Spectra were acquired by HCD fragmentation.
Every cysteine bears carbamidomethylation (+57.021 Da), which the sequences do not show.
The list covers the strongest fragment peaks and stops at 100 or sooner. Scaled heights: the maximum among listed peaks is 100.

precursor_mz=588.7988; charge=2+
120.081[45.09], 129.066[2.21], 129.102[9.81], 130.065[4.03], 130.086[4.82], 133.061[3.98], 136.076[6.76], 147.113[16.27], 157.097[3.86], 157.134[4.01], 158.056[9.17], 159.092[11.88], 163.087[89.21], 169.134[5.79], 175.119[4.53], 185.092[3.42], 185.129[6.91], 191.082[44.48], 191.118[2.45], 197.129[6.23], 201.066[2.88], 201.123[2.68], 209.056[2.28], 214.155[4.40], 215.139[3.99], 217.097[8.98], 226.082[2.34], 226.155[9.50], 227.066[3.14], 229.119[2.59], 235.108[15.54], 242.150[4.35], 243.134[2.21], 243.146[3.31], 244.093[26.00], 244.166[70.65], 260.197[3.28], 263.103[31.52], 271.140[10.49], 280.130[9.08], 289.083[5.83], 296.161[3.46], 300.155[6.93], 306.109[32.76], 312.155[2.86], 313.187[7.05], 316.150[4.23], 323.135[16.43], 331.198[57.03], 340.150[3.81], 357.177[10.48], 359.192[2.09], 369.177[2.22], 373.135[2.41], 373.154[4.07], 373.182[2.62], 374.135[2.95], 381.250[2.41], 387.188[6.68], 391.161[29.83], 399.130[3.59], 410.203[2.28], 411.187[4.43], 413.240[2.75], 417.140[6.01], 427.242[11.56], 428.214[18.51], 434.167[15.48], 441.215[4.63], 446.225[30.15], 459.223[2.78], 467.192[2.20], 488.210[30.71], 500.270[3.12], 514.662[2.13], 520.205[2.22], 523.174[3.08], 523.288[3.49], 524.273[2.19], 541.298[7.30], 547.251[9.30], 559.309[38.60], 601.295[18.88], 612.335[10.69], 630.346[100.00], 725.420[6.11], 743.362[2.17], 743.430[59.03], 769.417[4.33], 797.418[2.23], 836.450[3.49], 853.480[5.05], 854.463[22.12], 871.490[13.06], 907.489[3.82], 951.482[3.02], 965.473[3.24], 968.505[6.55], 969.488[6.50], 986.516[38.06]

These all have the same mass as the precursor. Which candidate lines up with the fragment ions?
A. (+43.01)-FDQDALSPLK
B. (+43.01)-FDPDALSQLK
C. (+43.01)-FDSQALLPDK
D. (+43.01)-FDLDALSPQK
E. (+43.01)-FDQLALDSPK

Choose E, (+43.01)-FDQLALDSPK.

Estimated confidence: 0.99
Labelled peaks: 147.113: y1 +K; 244.166: y2 +P; 331.198: y3 +S; 446.225: y4 +D; 559.309: y5 +L; 630.346: y6 +A; 743.430: y7 +L; 871.490: y8 +Q; 986.516: y9 +D; 191.082: b1 +(+43.01)-F; 306.109: b2 +D; 434.167: b3 +Q; 547.251: b4 +L; 129.102: y1-H2O; 130.086: y1-NH3; 226.155: y2-H2O; 313.187: y3-H2O; 428.214: y4-H2O; 541.298: y5-H2O; 612.335: y6-H2O; 725.420: y7-H2O; 853.480: y8-H2O; 854.463: y8-NH3; 427.242: y8-H2O++; 968.505: y9-H2O; 969.488: y9-NH3; 417.140: b3-NH3; 163.087: a1; 157.097: int(SP-CO); 157.134: int(LA-CO); 185.092: int(SP); 185.129: int(LA); 201.123: int(LD-CO); 214.155: int(QL-CO); 229.119: int(LD); 242.150: int(QL); 244.093: int(DQ); 300.155: int(ALD); 316.150: int(LDS); 357.177: int(DQL); 387.188: int(ALDS); 413.240: int(LALD); 120.081: Imm-F